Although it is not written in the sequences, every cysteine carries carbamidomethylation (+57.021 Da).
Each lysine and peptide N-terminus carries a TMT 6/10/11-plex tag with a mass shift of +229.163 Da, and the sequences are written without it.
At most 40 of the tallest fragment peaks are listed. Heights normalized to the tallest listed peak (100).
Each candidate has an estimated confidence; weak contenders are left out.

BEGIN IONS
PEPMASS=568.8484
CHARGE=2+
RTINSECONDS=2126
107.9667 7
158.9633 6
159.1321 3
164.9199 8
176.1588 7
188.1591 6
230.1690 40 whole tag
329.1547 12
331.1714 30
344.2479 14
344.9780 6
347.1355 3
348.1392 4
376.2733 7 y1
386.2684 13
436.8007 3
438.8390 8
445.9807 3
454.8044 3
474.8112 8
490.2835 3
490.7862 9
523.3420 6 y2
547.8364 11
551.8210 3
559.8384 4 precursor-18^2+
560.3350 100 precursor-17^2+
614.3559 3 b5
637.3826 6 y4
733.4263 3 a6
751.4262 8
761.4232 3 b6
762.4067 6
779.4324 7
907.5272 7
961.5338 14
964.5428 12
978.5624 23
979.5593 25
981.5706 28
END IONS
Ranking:
#1 GRGGGFK	60%
#2 RGGGGFK	20%
#3 none of these	20%
The peaks leave doubt about the order of one residue pair.
Precursor neutral mass: 1135.682 Da

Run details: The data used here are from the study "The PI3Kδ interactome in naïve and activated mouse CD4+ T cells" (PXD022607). The sample is from Mus musculus. Recorded for this sample: material: CD4+ T cell blasts; extract: streptavidin affinity purification; mixed: p110δ-AviTag vs control pull-down, unstimulated vs TCR-stimulated. Proteolysis: trypsin. The instrument was Q Exactive Plus, and the fragmentation method was HCD.